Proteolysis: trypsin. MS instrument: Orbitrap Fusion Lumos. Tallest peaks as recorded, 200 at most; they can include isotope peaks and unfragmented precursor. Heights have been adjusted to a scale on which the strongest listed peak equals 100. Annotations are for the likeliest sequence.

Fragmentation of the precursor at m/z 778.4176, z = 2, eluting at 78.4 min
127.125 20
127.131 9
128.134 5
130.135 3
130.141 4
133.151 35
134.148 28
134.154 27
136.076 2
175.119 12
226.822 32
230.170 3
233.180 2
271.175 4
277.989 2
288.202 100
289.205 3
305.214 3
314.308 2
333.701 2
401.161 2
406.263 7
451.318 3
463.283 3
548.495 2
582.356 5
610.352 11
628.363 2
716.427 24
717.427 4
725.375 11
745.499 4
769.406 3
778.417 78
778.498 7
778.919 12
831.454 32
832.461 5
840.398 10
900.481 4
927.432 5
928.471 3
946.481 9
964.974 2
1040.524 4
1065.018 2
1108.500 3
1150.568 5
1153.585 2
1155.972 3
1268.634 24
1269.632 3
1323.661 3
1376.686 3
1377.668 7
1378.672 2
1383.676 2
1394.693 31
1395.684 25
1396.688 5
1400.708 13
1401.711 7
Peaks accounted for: 175.119 -> y1, 288.202 -> y2, 716.427 -> y6, 831.454 -> y7, 946.481 -> y8, 1150.568 -> y10, 406.263 -> b1, 463.283 -> b2, 610.352 -> b3, 725.375 -> b4, 840.398 -> b5, 927.432 -> b6, 1040.524 -> b7, 1153.585 -> b8, 1268.634 -> b9, 271.175 -> y2-17, 928.471 -> y8-18, 582.356 -> a3, 769.406 -> parent-18^2, 778.417 -> parent^2, 305.214 -> whole tag, 127.125 -> tag reporter, 127.131 -> tag reporter, 128.134 -> tag reporter, 130.135 -> tag reporter, 130.141 -> tag reporter, 133.151 -> tag reporter, 134.148 -> tag reporter, 134.154 -> tag reporter, 289.205 -> y2 iso1, 717.427 -> y6 iso1, 778.919 -> parent^2 iso1, 832.461 -> y7 iso1, 1269.632 -> b9 iso1
First choice: (+304.21)-TGFN(+0.98)DSLLDIR
Match confidence: confident
Mods: a TMTpro tag on the N-terminus and deamidation on N4 | Chemical formula: C62[13C]7H111N15[15N]2O23 | Calculated mass: 1554.8214 Da | Bond coverage: 10 of 10 | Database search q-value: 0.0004 | Measured neutral mass: 1554.821 Da | Order not fixed by the main ion series: none